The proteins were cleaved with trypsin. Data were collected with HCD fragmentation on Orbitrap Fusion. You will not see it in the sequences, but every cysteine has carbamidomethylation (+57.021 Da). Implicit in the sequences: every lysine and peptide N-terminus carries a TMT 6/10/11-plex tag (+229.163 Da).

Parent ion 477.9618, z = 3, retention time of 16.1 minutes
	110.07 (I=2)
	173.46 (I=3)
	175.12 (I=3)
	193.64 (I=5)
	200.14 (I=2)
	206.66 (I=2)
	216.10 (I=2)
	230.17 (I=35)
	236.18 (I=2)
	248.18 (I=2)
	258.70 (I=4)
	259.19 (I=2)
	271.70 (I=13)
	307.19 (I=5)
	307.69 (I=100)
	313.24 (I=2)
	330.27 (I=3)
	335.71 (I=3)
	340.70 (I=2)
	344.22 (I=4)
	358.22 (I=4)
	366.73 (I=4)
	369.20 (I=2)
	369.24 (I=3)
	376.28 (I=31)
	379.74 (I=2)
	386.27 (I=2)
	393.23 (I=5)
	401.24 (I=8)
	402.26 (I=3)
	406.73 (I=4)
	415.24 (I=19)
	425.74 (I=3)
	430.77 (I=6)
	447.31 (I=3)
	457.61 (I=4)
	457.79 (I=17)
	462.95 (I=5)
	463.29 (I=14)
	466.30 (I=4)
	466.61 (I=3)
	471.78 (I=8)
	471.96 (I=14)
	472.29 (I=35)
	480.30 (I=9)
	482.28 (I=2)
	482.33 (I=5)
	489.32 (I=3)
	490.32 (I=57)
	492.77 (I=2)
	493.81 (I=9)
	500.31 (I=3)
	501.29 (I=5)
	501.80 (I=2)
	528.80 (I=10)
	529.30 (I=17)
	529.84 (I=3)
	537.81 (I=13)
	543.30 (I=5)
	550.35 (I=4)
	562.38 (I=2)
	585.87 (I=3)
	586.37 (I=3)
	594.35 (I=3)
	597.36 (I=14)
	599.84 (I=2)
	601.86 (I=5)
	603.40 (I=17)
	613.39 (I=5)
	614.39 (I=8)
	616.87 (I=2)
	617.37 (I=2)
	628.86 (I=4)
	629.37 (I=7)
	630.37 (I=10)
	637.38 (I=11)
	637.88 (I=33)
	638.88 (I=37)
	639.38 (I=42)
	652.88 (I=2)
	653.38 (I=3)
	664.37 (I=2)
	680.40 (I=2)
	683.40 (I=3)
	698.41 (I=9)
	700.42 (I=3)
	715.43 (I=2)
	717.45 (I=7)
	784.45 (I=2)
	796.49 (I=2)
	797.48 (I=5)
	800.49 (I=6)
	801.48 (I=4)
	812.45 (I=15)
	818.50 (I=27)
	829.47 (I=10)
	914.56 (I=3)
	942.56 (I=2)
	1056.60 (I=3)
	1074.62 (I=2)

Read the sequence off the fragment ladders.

Charge 3+ and m/z 477.9618 put the neutral mass of the precursor at 1430.864 Da.

Series: y; read from: C-terminus; start: water plus a proton (19.018):
y1 376.28: +357.26 = K(+229.16)
y2 490.32: +114.04 = N
y3 603.40: +113.08 = L/I
y4 717.45: +114.05 = N
y5 818.50: +101.05 = T
Beyond the last y ion, up to the whole peptide (MH+): 613.37 = unidentified residues

b-ion ladder, read starting at the N-terminus, from a single proton (1.007):
b 614.39: +613.38 = unidentified residues
b 715.43: +101.04 = T
b 829.47: +114.04 = N
b 942.56: +113.09 = L/I
b 1056.60: +114.04 = N
From: last b ion; to: whole peptide (MH+ - H2O); difference: 357.26 = K(+229.16)

These singly charged ions give only part of the sequence: <613.38>TNLNK. L = Leu or Ile.

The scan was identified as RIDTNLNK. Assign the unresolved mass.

The gap of 613.38 is (+229.16)-RID, calculated 613.375.
Total: 1430.861 Da calculated, 1430.864 Da from the precursor.

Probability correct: 99%
Peak assignments: b3(2+) 307.69; y2 490.32; p-NH3(3+) 472.29; cleaved tag 230.17; y1 376.28; y5 818.50; b5(2+) 415.24; y3 603.40; b5-NH3 812.45; p-H2O(3+) 471.96; b3-NH3 597.36; b7(2+) 528.80; b5 829.47; b4-NH3 698.41; b6(2+) 471.78; b3 614.39; y4 717.45; y5-H2O 800.49; b2-NH3 482.33; b1(2+) 193.64; b5-NH3(2+) 406.73; a5 801.48; b4(2+) 358.22; a6 914.56; b7 1056.60; y4-NH3 700.42; b4 715.43; b6 942.56; int TN 216.10